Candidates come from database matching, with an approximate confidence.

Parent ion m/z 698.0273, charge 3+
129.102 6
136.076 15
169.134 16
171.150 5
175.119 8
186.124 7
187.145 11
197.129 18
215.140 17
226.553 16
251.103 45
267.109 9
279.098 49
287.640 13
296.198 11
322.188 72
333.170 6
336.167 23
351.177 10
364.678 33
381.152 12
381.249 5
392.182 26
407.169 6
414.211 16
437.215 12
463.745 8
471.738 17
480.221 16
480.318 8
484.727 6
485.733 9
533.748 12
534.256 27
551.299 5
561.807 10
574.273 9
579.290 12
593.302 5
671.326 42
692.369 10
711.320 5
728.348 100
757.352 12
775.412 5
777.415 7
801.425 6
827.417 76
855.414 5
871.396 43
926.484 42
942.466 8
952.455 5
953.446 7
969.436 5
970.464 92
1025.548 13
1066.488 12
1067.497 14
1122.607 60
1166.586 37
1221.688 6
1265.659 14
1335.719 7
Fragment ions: 175.119 y1 +R | 322.188 y2 +F | 437.215 y3 +D | 574.273 y4 +H | 287.640 y4^2+ | 671.326 y5 +P | 336.167 y5^2+ | 728.348 y6 +G | 364.678 y6^2+ | 827.417 y7 +V | 414.211 y7^2+ | 926.484 y8 +V | 463.745 y8^2+ | 1025.548 y9 +V | 1122.607 y10 +P | 561.807 y10^2+ | 1335.719 y12 +NV | 279.098 b2 +DY | 392.182 b3 +L | 757.352 b6 +VEH | 871.396 b7 +N | 970.464 b8 +V | 485.733 b8^2+ | 534.256 b9^2+ +P | 1166.586 b10 +V | 1265.659 b11 +V | 711.320 y6-NH3 | 952.455 b8-H2O | 953.446 b8-NH3 | 251.103 a2 | 942.466 a8 | 169.134 int VP-CO | 197.129 int VP | 267.109 int EH | 296.198 int VPV | 351.177 int HNV | 381.152 int EHN | 407.169 int GPHD | 480.221 int VEHN | 136.076 imm Y
Sequences that fit: {"DYLVEHNVPVVVGPHDFR": "99%"}
Modified residues: none
Formula: C96H142N26O27
Precursor error: +3.0 ppm
Cleavages seen: 14 of 17
Taxon: Fervidobacterium pennivorans
Precursor neutral mass: 2091.060 Da
Peptide ends: one end was not made by the enzyme

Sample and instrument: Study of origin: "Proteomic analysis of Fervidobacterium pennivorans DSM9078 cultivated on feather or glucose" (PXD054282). Species of origin: Fervidobacterium pennivorans DSM 9078. Sample conditions: strain: DSM 9078; genome: CP003260. Cleaved with trypsin. MS used: Orbitrap Exploris 480.